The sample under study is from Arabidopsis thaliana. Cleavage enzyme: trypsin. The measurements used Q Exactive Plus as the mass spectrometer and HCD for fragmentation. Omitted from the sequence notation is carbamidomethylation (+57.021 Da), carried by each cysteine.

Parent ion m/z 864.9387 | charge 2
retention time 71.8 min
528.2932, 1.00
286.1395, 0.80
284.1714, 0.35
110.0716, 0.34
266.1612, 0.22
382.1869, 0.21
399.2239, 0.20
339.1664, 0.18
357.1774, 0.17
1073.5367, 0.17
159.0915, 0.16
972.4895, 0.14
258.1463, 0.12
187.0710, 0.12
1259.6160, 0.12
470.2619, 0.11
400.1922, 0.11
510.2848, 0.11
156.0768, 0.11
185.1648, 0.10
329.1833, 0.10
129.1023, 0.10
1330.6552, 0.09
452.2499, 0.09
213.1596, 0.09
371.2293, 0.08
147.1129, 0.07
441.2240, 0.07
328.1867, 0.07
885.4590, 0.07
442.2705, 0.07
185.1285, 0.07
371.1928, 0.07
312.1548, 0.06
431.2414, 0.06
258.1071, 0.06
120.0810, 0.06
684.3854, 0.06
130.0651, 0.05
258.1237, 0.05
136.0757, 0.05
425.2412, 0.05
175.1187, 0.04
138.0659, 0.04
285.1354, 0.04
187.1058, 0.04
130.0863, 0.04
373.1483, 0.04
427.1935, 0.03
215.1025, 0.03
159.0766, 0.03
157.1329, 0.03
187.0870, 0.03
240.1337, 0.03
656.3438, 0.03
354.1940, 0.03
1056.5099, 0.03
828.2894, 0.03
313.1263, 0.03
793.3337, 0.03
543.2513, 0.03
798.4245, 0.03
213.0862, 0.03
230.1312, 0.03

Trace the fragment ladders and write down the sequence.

The precursor is at m/z 864.9387, its charge is 2+, and its neutral mass is 1727.863 Da.

y-ion ladder, read starting at the C-terminus, from H2O plus a proton (19.018):
y1 147.1129: +128.0951 = K
y2 284.1714: +137.0585 = H
y3 431.2414: +147.0700 = F
y4 528.2932: +97.0518 = P
y 684.3854: +156.0922 = a mass that would fit R, or G + V
y 798.4245: +114.0391 = N
y 885.4590: +87.0345 = S
y 972.4895: +87.0305 = S
y 1073.5367: +101.0472 = T
y 1259.6160: +186.0793 = W
y 1330.6552: +71.0392 = A
Gap between the last y ion and the whole peptide (MH+): 398.21 = a gap (residues unknown)

For the b series, read from the N-terminus and start from a proton (1.007):
b 187.0710: +186.0637 = a mass that would fit W, or A + D, or E + G
b 286.1395: +99.0685 = V
b 399.2239: +113.0844 = L/I
b 470.2619: +71.0380 = A
b 656.3438: +186.0819 = W

Partial sequence: (186.0637 Da)VLAWTSSN(156.0922 Da)PFHK. I and L are not distinguished.

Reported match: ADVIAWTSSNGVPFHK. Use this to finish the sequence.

186.0637 Da is AD, whose residues add up to 186.064.
156.0922 Da is GV, whose residues add up to 156.090.
Total: 1727.863 Da calculated, 1727.863 Da from the precursor.

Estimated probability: 99%
Assignments: 528.29 [y4]; 286.14 [b3]; 284.17 [y2]; 110.07 [imm. H]; 266.16 [y2-H2O]; 382.19 [internal PFH]; 399.22 [b4]; 1073.54 [y10]; 159.09 [imm. W]; 972.49 [y9]; 258.15 [a3]; 187.07 [b2]; 1259.62 [y11]; 470.26 [b5]; 510.28 [y4-H2O]; 185.16 [internal VI-CO]; 129.10 [y1-H2O]; 1330.66 [y12]; 452.25 [b5-H2O]; 213.16 [internal VI]; 371.23 [a4]; 147.11 [y1]; 328.19 [internal DVI]; 885.46 [y8]; 185.13 [internal IA]; 431.24 [y3]; 120.08 [imm. F]; 684.39 [y6]; 258.12 [internal AW]; 285.14 [internal FH]; 187.11 [internal DV-CO]; 130.09 [y1-NH3]; 215.10 [internal DV]; 159.08 [a2]; 157.13 [internal IA-CO]; 656.34 [b6]; 1056.51 [y10-NH3]; 798.42 [y7]; 230.13 [internal AW-CO]